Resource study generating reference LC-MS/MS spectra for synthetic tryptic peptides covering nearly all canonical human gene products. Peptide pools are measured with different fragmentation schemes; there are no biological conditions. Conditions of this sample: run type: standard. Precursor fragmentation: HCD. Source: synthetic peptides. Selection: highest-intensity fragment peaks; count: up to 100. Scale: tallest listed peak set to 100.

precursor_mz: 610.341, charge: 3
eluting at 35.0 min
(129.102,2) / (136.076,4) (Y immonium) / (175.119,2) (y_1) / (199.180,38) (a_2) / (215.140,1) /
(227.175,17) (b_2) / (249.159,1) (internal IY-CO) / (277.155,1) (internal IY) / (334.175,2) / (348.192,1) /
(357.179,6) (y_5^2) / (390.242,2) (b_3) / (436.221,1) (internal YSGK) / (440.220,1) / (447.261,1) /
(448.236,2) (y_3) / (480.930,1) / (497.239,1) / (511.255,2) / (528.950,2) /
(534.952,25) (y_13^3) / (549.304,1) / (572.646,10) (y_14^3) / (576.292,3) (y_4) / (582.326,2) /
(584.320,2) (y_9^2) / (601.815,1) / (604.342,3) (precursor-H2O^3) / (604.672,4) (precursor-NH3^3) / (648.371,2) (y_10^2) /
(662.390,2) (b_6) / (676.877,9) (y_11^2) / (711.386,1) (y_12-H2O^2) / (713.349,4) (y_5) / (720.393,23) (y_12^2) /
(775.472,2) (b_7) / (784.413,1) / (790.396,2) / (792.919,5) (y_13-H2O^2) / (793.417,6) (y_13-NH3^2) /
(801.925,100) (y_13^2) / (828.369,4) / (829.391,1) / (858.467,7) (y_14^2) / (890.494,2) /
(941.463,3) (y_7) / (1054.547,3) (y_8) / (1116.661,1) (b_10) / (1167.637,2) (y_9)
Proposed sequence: LIYSGKLLLDHQC(cam)LR
Reliability: very high, 99%
Modified residues: carbamidomethylation on C13
Molecular formula: C82H137N23O22S
Share of listed intensity explained: 91%
Bonds covered: 12 of 14
Residues whose order the peaks leave open: L9-D10, C13-L14